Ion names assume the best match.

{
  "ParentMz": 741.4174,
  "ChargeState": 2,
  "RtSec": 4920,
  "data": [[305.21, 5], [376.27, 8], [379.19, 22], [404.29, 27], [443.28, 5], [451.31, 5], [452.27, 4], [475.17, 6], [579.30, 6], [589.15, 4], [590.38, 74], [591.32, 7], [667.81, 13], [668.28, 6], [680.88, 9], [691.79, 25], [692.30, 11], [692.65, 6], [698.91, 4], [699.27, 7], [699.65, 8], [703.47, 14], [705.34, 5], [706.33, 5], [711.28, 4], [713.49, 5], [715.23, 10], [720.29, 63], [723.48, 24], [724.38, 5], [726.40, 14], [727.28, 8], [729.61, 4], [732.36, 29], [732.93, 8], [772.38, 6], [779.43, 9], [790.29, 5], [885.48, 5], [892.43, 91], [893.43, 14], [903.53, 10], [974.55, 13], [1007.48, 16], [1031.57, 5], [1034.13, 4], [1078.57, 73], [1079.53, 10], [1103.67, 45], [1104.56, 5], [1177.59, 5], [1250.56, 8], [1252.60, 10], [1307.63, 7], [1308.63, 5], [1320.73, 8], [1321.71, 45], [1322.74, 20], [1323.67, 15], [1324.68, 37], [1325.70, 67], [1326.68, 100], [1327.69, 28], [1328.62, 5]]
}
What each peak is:
mz,ion
379.19,y3 +FGR
579.30,y5 +AE
692.30,y6 +L
779.43,y7 +S
892.43,y8 +L
1007.48,y9 +D
1078.57,y10 +A
404.29,b1 +[TMTpro]-V
475.17,b2 +A
590.38,b3 +D
703.47,b4 +L
903.53,b6 +SL
974.55,b7 +A
1103.67,b8 +E
1250.56,b9 +F
1307.63,b10 +G
772.38,b5-18
885.48,b6-18
376.27,a1
732.36,prec-18^2
591.32,b3 M+1
893.43,y8 M+1
1079.53,y10 M+1
1104.56,b8 M+1
1308.63,b10 M+1
Peptide call: [TMTpro]-VADLSLAEFGR
Confidence in the match: 99%
Alternative assignments: none
Intensity explained: 46% | Bond coverage: 10 of 10 | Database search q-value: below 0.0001 | Protein: Adenosylhomocysteinase (ahcY, A0A291Q9P7) | Position in protein: 11-21 | Neutral mass: 1480.820 Da

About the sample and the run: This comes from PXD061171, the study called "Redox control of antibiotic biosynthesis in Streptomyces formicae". Taxonomy: Streptomyces formicae. Sample conditions: material: whole-cell biomass; medium: SFM agar; time: 5 days growth. The proteins were cleaved with trypsin. Peptides were fragmented with CID and the spectra were recorded on Orbitrap Eclipse. Fragment m/z values are accurate only to about 0.5.